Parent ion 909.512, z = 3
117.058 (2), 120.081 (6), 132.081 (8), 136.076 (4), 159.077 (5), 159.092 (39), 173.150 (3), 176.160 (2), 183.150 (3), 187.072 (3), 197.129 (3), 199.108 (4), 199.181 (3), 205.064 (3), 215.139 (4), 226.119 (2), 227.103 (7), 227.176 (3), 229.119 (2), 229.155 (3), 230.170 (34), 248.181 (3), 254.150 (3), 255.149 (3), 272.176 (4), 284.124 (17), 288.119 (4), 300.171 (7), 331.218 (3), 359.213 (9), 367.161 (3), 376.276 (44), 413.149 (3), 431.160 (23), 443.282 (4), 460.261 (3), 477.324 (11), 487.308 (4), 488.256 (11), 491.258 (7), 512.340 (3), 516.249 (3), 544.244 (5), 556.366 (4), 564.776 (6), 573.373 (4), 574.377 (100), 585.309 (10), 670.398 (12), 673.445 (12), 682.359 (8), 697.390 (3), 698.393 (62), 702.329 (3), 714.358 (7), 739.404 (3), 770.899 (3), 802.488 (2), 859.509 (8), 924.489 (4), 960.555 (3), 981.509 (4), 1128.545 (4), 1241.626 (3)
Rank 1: [+229.1629]-EEPIPEGM[+15.9949]LWLLLTGEVPTK[+229.1629]
Reliability: almost certain, 99%
Calculated monoisotopic mass: 2725.5018 Da
Share of listed intensity explained: 82%
Backbone bonds with an ion: 15 of 19
Protein: Citrate synthase (EMIHUDRAFT_467883, R1FBN4)
Location: 110-129
Fragment matches:
117.058 (2) n/a, 120.081 (6) n/a, 132.081 (8) n/a, 136.076 (4) n/a, 159.077 (5) int TG, 159.092 (39) imm(W), 173.150 (3) n/a, 176.160 (2) n/a, 183.150 (3) n/a, 187.072 (3) int EG, 197.129 (3) int VP, 199.108 (4) int PT, 199.181 (3) int LL-CO, 205.064 (3) int GM[+15.9949], 215.139 (4) int LT, 226.119 (2) n/a, 227.103 (7) int EP, 227.176 (3) int LL, 229.119 (2) int EV, 229.155 (3) n/a, 230.170 (34) tag ion, 248.181 (3) n/a, 254.150 (3) n/a, 255.149 (3) n/a, 272.176 (4) int LW-CO, 284.124 (17) int PEG, 288.119 (4) int TGE, 300.171 (7) int LW, 331.218 (3) a1, 359.213 (9) b1, 367.161 (3) n/a, 376.276 (44) y1, 413.149 (3) n/a, 431.160 (23) int PEGM[+15.9949], 443.282 (4) n/a, 460.261 (3) a2, 477.324 (11) y2, 487.308 (4) n/a, 488.256 (11) b2, 491.258 (7) n/a, 512.340 (3) n/a, 516.249 (3) n/a, 544.244 (5) int PEGM[+15.9949]L, 556.366 (4) y3-H2O, 564.776 (6) n/a, 573.373 (4) n/a, 574.377 (100) y3, 585.309 (10) b3, 670.398 (12) a4, 673.445 (12) y4, 682.359 (8) n/a, 697.390 (3) n/a, 698.393 (62) b4, 702.329 (3) n/a, 714.358 (7) n/a, 739.404 (3) n/a, 770.899 (3) n/a, 802.488 (2) y5, 859.509 (8) y6, 924.489 (4) b6, 960.555 (3) y7, 981.509 (4) b7, 1128.545 (4) b8, 1241.626 (3) b9

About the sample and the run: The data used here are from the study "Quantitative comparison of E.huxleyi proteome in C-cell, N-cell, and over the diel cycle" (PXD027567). The sample analysed here came from Emiliania huxleyi. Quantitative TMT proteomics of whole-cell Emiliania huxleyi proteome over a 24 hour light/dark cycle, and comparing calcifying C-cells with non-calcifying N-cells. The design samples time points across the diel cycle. Digestion enzyme: trypsin. The instrument in this experiment was Q Exactive HF; ions were fragmented by HCD.